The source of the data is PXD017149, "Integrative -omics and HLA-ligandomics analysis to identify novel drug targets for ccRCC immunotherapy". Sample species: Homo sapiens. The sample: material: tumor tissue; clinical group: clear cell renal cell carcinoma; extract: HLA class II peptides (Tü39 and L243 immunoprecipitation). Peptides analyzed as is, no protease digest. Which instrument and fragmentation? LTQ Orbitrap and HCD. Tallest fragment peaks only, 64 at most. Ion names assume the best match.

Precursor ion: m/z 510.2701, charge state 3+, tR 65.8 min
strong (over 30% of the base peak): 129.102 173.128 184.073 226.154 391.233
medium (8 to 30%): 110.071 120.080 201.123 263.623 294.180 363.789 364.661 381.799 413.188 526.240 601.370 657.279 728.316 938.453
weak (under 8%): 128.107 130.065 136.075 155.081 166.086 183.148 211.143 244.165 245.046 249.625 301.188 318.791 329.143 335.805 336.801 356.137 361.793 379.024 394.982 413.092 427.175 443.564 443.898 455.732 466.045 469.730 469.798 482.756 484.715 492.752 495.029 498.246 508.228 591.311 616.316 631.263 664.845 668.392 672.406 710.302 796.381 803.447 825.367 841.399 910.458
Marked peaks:
ion	m/z
y(1)	166.086
y(2)	294.180
y(3)	391.233
y(5)	601.370
y(5) 2+	301.188
y(6)	672.406
y(7)	803.447
y(11) 2+	616.316
y(12) 2+	664.845
y(12) 3+	443.564
b(2)	201.123
a(2)	173.128
int SHM	356.137
int SHMA	427.175
int PGFSH	526.240
int PGFSHM	657.279
imm. H	110.071
imm. F	120.080
y(12) 3+ 13C	443.898
Assignment: SLPGFSHMAPLPKF (prob. 0.99)
Explained intensity: 40%; Protein: Apolipoprotein F (APOF, Q13790); Protein's organism: Homo sapiens; Measured neutral mass: 1527.788 Da